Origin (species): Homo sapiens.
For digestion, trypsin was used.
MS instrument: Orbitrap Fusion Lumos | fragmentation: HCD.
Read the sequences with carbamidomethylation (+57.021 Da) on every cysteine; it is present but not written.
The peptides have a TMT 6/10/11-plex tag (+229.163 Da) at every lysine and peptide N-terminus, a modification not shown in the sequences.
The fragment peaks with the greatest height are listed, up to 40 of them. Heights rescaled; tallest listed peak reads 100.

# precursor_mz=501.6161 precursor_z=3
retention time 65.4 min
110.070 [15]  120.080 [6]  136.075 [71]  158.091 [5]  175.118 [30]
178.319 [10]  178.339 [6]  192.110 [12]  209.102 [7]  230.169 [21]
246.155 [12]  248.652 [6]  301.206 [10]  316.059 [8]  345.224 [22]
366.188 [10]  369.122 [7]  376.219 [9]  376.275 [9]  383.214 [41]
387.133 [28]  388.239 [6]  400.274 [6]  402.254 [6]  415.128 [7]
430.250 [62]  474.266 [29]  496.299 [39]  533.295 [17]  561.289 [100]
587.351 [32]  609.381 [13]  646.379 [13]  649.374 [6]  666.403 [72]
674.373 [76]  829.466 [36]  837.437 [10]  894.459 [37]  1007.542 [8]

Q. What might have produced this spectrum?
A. AEMLYGLIHAR [almost certain, 99%]

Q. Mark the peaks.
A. [(561.289, "b3"), (674.373, "b4"), (666.403, "y6"), (136.075, "immonium Y"), (430.250, "b2"), (383.214, "y3"), (496.299, "y4"), (894.459, "b6"), (829.466, "y7"), (175.118, "y1"), (230.169, "intact tag"), (533.295, "a3"), (110.070, "immonium H"), (609.381, "y5"), (646.379, "a4"), (246.155, "y2"), (192.110, "y3++"), (366.188, "y3-NH3"), (837.437, "b5"), (301.206, "b1"), (1007.542, "b7"), (209.102, "int. HA"), (402.254, "a2"), (649.374, "y6-NH3"), (248.652, "y4++"), (158.091, "y1-NH3")]

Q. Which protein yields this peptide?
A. Casein kinase II subunit beta (CSNK2B, P67870), residues 76 to 86.

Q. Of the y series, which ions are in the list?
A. y1, y2, y3, y4, y5, y6 and y7.

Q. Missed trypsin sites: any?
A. No, none.

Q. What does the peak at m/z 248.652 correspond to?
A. The ion at m/z 248.652 is y4++, corresponding to the last 4 residues (IHAR), charge 2+.